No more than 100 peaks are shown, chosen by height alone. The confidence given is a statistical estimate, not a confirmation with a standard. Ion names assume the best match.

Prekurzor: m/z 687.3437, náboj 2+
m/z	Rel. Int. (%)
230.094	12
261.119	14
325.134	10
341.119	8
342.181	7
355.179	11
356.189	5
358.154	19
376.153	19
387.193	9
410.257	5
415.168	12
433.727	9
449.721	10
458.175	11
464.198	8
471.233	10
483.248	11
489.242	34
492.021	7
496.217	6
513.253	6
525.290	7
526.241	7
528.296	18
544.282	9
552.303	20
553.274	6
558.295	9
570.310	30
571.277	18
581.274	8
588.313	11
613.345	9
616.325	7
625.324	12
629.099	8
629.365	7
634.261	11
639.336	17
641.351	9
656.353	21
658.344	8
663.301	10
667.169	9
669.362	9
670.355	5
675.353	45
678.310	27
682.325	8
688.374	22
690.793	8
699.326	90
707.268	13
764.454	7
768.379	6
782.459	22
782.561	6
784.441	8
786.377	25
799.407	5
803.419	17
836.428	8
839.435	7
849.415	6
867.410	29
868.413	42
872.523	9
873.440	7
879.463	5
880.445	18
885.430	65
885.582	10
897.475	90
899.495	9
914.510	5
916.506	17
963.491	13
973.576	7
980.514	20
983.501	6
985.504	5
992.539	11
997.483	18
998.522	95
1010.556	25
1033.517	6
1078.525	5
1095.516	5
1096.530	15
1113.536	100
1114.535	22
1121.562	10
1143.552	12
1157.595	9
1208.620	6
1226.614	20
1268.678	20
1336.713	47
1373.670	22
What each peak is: 588.313 is y_5; 675.353 is y_6 +S; 803.419 is y_7 +Q; 916.506 is y_8 +L; 1157.595 is y_11 +PGS; 571.277 is b_6; 699.326 is b_7 +Q; 786.377 is b_8 +S; 885.430 is b_9 +V; 998.522 is b_10 +I; 1113.536 is b_11 +D; 1226.614 is b_12 +L; 358.154 is y_3-H2O; 570.310 is y_5-H2O; 985.504 is y_9-H2O; 867.410 is b_9-H2O; 868.413 is b_9-NH3; 980.514 is b_10-H2O; 1095.516 is b_11-H2O; 1096.530 is b_11-NH3; 1208.620 is b_12-H2O; 1373.670 is precursor; 1114.535 is b_11+i
Sequences that fit:
#1 SEPGSLQSVIDLE - 0.99
Chemical formula: C58H96N14O24; Precursor error: +0.5 ppm; Intensity explained: 44%; Cleavages seen: 9 of 12; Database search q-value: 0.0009; Observed mass: 1372.673 Da

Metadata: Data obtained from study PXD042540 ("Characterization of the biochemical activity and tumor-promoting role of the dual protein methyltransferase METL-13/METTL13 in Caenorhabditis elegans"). Biological source: Caenorhabditis elegans. Protease for the digest: Glu-C.